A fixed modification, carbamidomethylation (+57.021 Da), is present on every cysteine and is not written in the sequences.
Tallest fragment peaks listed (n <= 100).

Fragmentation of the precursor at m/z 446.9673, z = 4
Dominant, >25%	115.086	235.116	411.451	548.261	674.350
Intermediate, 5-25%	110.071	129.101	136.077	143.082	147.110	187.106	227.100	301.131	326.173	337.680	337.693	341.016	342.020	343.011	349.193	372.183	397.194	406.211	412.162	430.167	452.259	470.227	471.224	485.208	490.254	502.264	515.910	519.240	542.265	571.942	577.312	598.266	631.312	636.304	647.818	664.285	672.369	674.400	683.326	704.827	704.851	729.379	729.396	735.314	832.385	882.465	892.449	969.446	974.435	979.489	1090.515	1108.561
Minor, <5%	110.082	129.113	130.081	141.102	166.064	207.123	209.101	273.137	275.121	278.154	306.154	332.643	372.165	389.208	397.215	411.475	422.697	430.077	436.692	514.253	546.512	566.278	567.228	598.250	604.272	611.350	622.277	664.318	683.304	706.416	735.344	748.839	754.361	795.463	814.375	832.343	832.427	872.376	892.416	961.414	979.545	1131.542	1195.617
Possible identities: {"AAPHHYEPAHPEVAMK": "secure, 99%"}
Mods: none; Elemental formula: C80H117N23O22S; Precursor error: -3.5 ppm; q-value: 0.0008; Precursor neutral mass: 1783.840 Da
Peaks accounted for: 110.071 [imm H], 115.086 [a2], 129.101 [y1-H2O], 136.077 [imm Y], 143.082 [b2], 147.110 [y1], 209.101 [AH internal], 227.100 [EP internal], 273.137 [HY-CO internal], 278.154 [y2], 301.131 [HY internal], 306.154 [APH internal], 326.173 [PEV internal], 337.680 [y6^2], 349.193 [y3], 406.211 [y7^2], 411.451 [y14^4], 470.227 [y12^3], 490.254 [y9^2], 514.253 [b5], 515.910 [y13^3], 548.261 [y14^3], 567.228 [HHYE internal], 571.942 [y15^3], 577.312 [y5], 636.304 [y11^2], 664.285 [PHHYE internal], 674.350 [y6], 704.827 [y12^2], 754.361 [b14^2], 882.465 [y8], 974.435 [b9], 979.489 [y9], 1090.515 [y10-H2O], 1108.561 [y10]

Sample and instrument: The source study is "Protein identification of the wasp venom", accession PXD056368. The sample: organism: Vespa mandarinia; material: venom sac (female wasp); extract: acetone-precipitated protein, SDS-PAGE in-gel tryptic digest. Digestion enzyme: trypsin. Source instrument: TripleTOF 5600+.